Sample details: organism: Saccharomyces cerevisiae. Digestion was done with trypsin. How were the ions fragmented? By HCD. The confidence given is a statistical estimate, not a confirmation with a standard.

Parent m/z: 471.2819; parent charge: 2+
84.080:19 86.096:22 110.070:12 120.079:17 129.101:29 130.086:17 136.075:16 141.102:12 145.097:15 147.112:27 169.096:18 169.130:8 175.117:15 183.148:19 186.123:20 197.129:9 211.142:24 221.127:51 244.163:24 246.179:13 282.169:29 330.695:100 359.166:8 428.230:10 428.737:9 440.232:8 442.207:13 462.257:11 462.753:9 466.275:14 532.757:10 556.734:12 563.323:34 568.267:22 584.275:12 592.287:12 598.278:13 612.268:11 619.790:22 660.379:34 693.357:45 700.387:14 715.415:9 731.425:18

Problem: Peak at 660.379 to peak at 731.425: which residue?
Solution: Gap 71.046: alanine (A), residue mass 71.037.

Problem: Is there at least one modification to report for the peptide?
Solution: None.

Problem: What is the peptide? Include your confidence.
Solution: LPAPPPPPR
Probability: 98%

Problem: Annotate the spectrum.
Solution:
330.695: y6²⁺
563.323: y5
660.379: y6
282.169: y5²⁺
211.142: b2
86.096: imm. L/I
183.148: a2
731.425: y7
175.117: y1
466.275: y4

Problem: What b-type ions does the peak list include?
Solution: b2.

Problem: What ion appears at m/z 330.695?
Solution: The peak at m/z 330.695 is the ion y6²⁺, which here means the last 6 residues (PPPPPR), charge 2+.

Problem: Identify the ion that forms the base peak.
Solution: m/z 330.695 is assigned as y6²⁺, that is, the last 6 residues (PPPPPR), charge 2+.

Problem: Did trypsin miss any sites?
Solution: Count: 0.